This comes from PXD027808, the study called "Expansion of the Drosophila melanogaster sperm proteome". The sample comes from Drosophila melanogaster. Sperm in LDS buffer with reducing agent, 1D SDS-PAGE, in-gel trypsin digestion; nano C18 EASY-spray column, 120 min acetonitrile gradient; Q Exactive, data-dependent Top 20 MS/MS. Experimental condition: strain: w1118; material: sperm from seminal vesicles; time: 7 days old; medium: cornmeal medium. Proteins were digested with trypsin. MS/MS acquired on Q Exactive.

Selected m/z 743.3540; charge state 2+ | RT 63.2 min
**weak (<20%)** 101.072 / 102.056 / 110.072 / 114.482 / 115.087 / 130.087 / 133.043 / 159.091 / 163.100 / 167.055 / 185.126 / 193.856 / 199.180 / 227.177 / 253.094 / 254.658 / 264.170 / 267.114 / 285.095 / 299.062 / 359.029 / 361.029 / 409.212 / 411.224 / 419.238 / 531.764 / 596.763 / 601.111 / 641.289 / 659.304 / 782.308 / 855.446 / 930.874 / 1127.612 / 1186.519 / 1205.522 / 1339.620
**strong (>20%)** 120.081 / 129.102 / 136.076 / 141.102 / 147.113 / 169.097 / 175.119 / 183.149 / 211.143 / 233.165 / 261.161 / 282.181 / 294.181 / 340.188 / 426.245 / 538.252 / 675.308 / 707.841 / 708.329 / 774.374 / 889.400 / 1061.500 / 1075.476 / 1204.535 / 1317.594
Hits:
* APIEWDVHDEFK	very high
Modified residues: none
Formula: C69H96N16O21
Error: -0.1 ppm
Bond coverage: 10 of 11
Precursor neutral mass: 1484.693 Da
Order not fixed by the main ion series: D9-E10
Fragment annotation: 102.056 is imm(E) | 110.072 is imm(H) | 120.081 is imm(F) | 129.102 is y1-H2O | 130.087 is y1-NH3 | 141.102 is a2 | 147.113 is y1 | 159.091 is imm(W) | 169.097 is b2 | 183.149 is internal PI-CO | 211.143 is internal PI | 253.094 is internal HD | 264.170 is b3-H2O | 282.181 is b3 | 294.181 is y2 | 340.188 is internal PIE | 411.224 is b4 | 538.252 is y4 | 596.763 is b10 2+ | 641.289 is internal PIEWD | 659.304 is y10 2+ | 675.308 is y5 | 707.841 is y11 2+ | 774.374 is y6 | 889.400 is y7 | 1075.476 is y8 | 1186.519 is y9-H2O | 1204.535 is y9 | 1317.594 is y10 | 1339.620 is b11